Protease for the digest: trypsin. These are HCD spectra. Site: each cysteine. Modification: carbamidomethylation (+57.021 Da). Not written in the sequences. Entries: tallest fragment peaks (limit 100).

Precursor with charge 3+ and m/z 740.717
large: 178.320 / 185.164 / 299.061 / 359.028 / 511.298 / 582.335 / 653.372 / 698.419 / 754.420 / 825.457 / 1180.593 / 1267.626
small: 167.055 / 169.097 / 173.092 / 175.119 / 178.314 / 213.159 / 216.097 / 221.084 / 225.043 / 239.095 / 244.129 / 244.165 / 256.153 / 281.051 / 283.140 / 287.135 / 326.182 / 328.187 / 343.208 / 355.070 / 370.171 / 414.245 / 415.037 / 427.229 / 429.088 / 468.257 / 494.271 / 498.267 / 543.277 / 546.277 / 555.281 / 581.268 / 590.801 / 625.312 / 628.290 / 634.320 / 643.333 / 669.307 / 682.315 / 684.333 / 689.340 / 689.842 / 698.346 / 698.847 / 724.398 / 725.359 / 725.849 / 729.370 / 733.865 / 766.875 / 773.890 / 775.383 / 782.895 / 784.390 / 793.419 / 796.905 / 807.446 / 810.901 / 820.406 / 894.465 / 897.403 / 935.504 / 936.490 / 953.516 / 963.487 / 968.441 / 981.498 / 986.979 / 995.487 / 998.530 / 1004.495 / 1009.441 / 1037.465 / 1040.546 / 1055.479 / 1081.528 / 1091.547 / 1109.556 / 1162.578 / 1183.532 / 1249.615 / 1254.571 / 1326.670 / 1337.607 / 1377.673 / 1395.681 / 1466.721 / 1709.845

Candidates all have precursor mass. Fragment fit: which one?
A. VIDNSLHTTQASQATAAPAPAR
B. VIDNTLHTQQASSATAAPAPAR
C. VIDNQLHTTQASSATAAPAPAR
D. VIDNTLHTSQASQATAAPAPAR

It is D, VIDNTLHTSQASQATAAPAPAR.

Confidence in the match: high, 99%
Interpreted peaks: 511.30 y_5, 754.42 y_8, 582.34 y_6, 653.37 y_7, 825.46 y_9, 185.16 a_2, 1180.59 b_11, 1267.63 b_12, 213.16 b_2, 1249.62 b_12-H2O, 343.21 y_3, 1109.56 b_10, 590.80 b_11²⁺, 256.15 y_5²⁺, 953.52 y_10, 733.87 b_14²⁺, 287.14 SQA internal, 625.31 b_12-H2O²⁺, 216.10 NT internal, 807.45 y_9-H2O, 1040.55 y_11, 326.18 y_3-NH3, 634.32 b_12²⁺, 1395.68 b_13, 775.38 b_15-H2O²⁺, 1004.50 y_20²⁺, 689.84 b_13-H2O²⁺ 13C, 894.47 b_8, 414.25 y_4, 981.50 b_9, 698.85 b_13²⁺ 13C, 793.42 b_7, 1091.55 b_10-H2O, 698.35 b_13²⁺, 546.28 b_10-H2O²⁺, 173.09 AT internal, 175.12 y_1, 555.28 b_10²⁺, 995.49 y_20-H2O²⁺, 1466.72 b_14, 689.34 b_13-H2O²⁺, 810.90 b_16-H2O²⁺, 494.27 y_5-NH3, 1377.67 b_13-H2O, 244.13 ATA internal, 935.50 y_10-H2O, 963.49 b_9-H2O, 782.90 y_16²⁺, 328.19 b_3, 1326.67 y_14, 543.28 b_5, 169.10 AP internal, 1162.58 b_11-H2O, 468.26 y_10-H2O²⁺, 1709.85 b_17, 773.89 y_16-H2O²⁺, 936.49 y_10-NH3, 784.39 b_15²⁺